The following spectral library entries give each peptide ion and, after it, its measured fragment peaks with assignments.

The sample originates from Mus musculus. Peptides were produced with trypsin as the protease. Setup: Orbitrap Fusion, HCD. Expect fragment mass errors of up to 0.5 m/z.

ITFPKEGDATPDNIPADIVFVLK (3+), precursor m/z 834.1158
    120.22;12% (F immonium)
    129.02;12% (y1-18)
    135.98;18%
    156.99;80%
    169.06;10%
    199.16;10%
    213.12;9%
    215.13;10% (b2)
    243.13;7% (y2-17)
    260.14;7% (y2)
    283.99;10%
    299.22;8%
    327.08;17%
    327.97;11%
    344.17;12% (b3-18)
    397.23;13%
    412.18;15%
    440.27;9%
    458.19;8%
    498.31;7%
    501.33;36% (y9^2)
    502.23;12%
    506.39;15% (y4)
    513.55;10%
    564.95;10%
    587.28;9% (b5)
    628.98;8%
    637.09;10% (b12^2)
    643.48;18%
    672.06;11%
    694.16;14% (b13^2)
    699.23;17%
    700.40;18% (y6-18)
    704.59;11%
    712.65;9%
    716.36;10% (b6)
    741.81;12%
    743.42;10%
    828.39;9% (prec-18^3)
    846.30;13%
    849.12;9%
    886.65;8% (y8-18)
    905.82;14%
    921.72;8%
    923.64;11%
    951.57;10%
    959.16;15%
    979.27;9%
    1001.57;100% (y9)
    1002.69;72% (y9 isotope)
    1004.45;18%
    1025.47;14%
    1060.50;21% (b10)
    1061.61;19%
    1121.64;9%
    1126.69;8%
    1138.80;12%
    1142.51;11%
    1152.95;8%
    1172.64;9%
    1225.44;10%
    1342.90;7%
    1386.59;8% (b13)
    1387.75;7% (b13 isotope)
Assignment confidence: 0.99

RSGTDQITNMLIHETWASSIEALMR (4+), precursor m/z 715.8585
    128.92;14%
    130.04;27%
    156.98;45%
    158.94;35% (W immonium)
    173.06;19%
    175.18;22% (y1)
    201.00;13%
    215.31;10%
    244.16;12% (b2)
    288.82;11%
    306.05;11% (y2)
    314.41;9%
    365.48;12%
    367.43;8%
    371.25;11%
    380.27;7%
    419.29;15% (y3)
    421.18;15%
    430.42;24% (b8^2)
    484.18;10%
    490.27;49% (y4)
    491.30;12% (y4 isotope)
    517.16;23% (b5)
    525.93;8%
    561.05;10%
    570.02;22%
    597.36;10%
    598.48;9%
    619.32;100% (y5)
    620.30;32% (y5 isotope)
    621.34;13%
    622.79;16%
    645.18;48% (b6)
    646.28;16% (b6 isotope)
    732.36;43% (y6)
    734.41;20% (b13^2)
    758.39;28% (b7)
    774.61;23%
    798.75;20% (b14^2)
    817.28;21%
    819.43;38% (y7)
    840.41;28% (b15-18^2)
    841.28;19%
    849.23;51% (b15^2)
    850.13;40%
    906.51;47% (y8)
    913.61;36%
    920.99;23%
    942.60;37% (b16^2)
    977.86;51% (b17^2)
    978.66;26%
    1012.43;37% (b18-18^2)
    1014.29;18%
    1047.21;25%
    1052.62;27%
    1056.27;37%
    1057.15;20%
    1104.78;13%
    1115.47;17%
    1127.67;9%
    1140.92;9%
    1217.72;14% (b11)
    1332.77;13%
    1394.66;9%
Assignment confidence: 0.99

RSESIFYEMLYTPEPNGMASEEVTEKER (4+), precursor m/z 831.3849
    136.07;30% (Y immonium)
    147.13;4%
    157.00;5% (y1-18)
    174.99;5% (y1)
    185.12;7%
    199.01;8%
    213.13;16%
    227.05;9% (b2-17)
    244.11;6% (b2)
    249.20;7%
    272.17;7%
    277.12;8%
    380.11;5%
    381.42;5% (y6^2)
    442.31;8%
    445.34;6%
    461.18;5%
    471.17;5%
    506.94;17% (b8^2)
    526.24;5% (y14^3)
    558.47;5%
    571.73;5%
    572.54;7% (b9^2)
    573.59;5%
    601.95;9% (y16^3)
    635.40;9% (y17^3)
    639.33;6%
    662.38;6% (y5)
    670.62;5%
    674.82;6%
    720.36;17% (b6)
    723.36;20%
    724.03;12%
    761.16;24% (b12^2)
    789.02;80% (y14^2)
    789.92;25%
    816.14;10%
    875.85;20%
    883.19;9%
    884.35;11%
    902.09;100% (y16^2)
    903.05;32%
    943.23;9%
    952.61;38% (y17^2)
    953.54;12%
    970.75;16% (b16-18^2 or b16-17^2)
    1012.47;28% (b8)
    1013.46;22% (b8 isotope)
    1025.17;13% (y18-18^2)
    1034.24;18% (y18^2)
    1084.38;11%
    1085.23;21%
    1141.38;6%
    1143.50;24% (b9)
    1144.56;13% (b9 isotope)
    1145.44;6%
    1177.68;8% (y10)
    1192.55;7%
    1201.70;5%
    1228.66;5% (a10)
    1256.57;18% (b10)
    1257.60;11% (b10 isotope)
    1272.68;4% (b22-18^2)
    1576.76;6% (y14)
Assignment confidence: 0.99